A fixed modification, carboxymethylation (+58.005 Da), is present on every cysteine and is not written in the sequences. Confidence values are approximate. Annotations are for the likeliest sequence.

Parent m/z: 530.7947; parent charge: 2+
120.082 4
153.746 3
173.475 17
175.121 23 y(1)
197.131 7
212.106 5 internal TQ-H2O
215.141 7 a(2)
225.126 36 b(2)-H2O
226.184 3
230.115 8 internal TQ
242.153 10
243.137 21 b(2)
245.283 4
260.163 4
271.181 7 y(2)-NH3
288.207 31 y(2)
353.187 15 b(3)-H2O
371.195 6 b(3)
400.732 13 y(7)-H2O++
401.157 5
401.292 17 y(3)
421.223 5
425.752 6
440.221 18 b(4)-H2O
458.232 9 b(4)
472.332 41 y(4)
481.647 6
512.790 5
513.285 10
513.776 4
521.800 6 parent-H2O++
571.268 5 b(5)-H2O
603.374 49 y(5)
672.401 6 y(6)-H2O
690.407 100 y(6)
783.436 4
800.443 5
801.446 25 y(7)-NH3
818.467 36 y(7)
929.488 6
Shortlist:
#1 [Formyl]-LTQSMAIIR 85%
Modified residues: formylation on the N-terminus; Elemental formula: C45H81N13O14S; Theoretical neutral mass: 1059.5747 Da; Cleavages seen: 7 of 8; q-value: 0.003

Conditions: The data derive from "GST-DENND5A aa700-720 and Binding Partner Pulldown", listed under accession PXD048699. Sample from Rattus norvegicus. E18 rat brain lysate (Triton X-100) incubated with GST-fusion protein on beads, eluted in Laemmli buffer, stacking-gel band, DTT/iodoacetic acid, trypsin; C18 nanoLC 2 h gradient, Orbitrap Fusion, HCD data-dependent top speed. Proteolysis was carried out with trypsin. What were the spectra measured on? Orbitrap Fusion.